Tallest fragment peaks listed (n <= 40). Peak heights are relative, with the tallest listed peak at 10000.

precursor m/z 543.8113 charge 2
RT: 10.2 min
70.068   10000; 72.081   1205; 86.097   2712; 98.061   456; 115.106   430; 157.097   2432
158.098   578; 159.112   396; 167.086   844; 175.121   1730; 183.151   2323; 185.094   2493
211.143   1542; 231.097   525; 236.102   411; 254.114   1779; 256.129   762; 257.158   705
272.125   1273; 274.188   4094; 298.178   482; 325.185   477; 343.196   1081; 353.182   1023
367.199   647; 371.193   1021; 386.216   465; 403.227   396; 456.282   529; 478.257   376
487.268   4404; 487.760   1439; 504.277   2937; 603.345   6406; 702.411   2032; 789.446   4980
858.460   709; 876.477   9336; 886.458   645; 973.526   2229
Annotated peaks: {"876.477": "y8", "603.345": "y5", "789.446": "y7", "487.268": "y9^2", "274.188": "y2", "504.277": "y4", "86.097": "Imm-L/I", "185.094": "internal PS", "157.097": "internal PS-CO", "183.151": "a2", "973.526": "y9", "702.411": "y6", "254.114": "internal PSS-H2O", "175.121": "y1", "211.143": "b2", "272.125": "internal PSS", "72.081": "Imm-V", "343.196": "y6-NH3^2", "371.193": "internal PSSV", "858.460": "y8-H2O", "257.158": "y2-NH3", "367.199": "b4-H2O", "158.098": "internal PS-CO M+1", "231.097": "internal TE", "298.178": "b3", "403.227": "y3", "478.257": "y9-H2O^2"}
Likeliest peptide: LPSSVVTEVR 99%
Modifications: none | Monoisotopic mass: 1085.6081 Da | Error: -0.0 ppm | Matched intensity: 77% | Backbone bonds with an ion: 9 of 9 | From protein: Ornithine aminotransferase, mitochondrial (410582, A0A7M7IW91) | Protein positions: 413-422 | Taxon: Apis mellifera | Stretches of unproven order: none

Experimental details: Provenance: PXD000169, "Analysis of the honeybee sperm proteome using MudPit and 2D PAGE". The origin of the sample is Apis mellifera. The sample: material: sperm; time: adult male, 2-3 weeks after emergence; method: MudPIT, strong cation exchange then C18, Agilent QTOF. Cleavage enzyme: trypsin.